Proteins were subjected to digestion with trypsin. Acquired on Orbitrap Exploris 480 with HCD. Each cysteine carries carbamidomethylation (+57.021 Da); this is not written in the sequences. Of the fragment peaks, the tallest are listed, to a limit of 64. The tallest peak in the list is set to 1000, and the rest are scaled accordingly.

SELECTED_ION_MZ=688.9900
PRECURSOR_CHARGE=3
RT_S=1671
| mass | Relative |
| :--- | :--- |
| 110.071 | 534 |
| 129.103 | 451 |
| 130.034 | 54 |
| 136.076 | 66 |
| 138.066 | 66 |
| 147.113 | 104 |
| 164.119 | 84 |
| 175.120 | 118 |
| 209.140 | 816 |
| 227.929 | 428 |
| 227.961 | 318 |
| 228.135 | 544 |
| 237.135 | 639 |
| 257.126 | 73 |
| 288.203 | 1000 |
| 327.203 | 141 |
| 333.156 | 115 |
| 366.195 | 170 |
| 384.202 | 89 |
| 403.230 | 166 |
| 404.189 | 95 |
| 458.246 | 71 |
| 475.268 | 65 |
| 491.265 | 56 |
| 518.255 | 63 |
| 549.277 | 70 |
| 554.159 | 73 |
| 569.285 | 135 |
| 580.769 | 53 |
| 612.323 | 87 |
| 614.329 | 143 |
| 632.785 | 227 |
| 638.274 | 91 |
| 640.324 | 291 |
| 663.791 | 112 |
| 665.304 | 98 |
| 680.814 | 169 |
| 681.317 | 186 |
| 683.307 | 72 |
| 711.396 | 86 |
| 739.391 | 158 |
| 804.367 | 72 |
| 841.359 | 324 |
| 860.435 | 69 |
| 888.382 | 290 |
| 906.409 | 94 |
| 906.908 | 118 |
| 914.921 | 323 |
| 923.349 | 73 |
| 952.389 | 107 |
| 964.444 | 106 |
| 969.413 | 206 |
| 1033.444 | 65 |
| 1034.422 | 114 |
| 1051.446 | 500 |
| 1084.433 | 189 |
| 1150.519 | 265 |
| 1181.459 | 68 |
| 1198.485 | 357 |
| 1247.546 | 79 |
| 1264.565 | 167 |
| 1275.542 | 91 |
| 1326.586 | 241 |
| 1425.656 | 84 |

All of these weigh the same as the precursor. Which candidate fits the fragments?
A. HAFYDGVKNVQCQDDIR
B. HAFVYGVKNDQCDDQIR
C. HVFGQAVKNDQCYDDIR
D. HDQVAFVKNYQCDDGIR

C fits best. Ion types: b and y; matched: 5 for A, 3 for B, 20 for C and 3 for D.

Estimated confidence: confident
Annotation: y2 (288.203), a2 (209.140), b2 (237.135), immonium H (110.071), y9 (1198.485), y6 (841.359), y15++ (914.921), b6 (640.324), y10 (1326.586), y7 (969.413), y8 (1084.433), y5 (681.317), b3-H2O (366.195), y3 (403.230), b7 (739.391), b5 (569.285), y1 (175.120), y15-NH3++ isotope (906.908), internal FGQ (333.156), y10++ (663.791), y7-NH3 (952.389), y16++ (964.444), y15-NH3++ (906.409), b3 (384.202), a6 (612.323), a7 (711.396), y11 (1425.656), internal CYDD (554.159), internal GQA (257.126), precursor-NH3+++ (683.307), y13-NH3++ (804.367), y9-NH3 (1181.459), immonium Y (136.076), y4 (518.255), b9++ (491.265)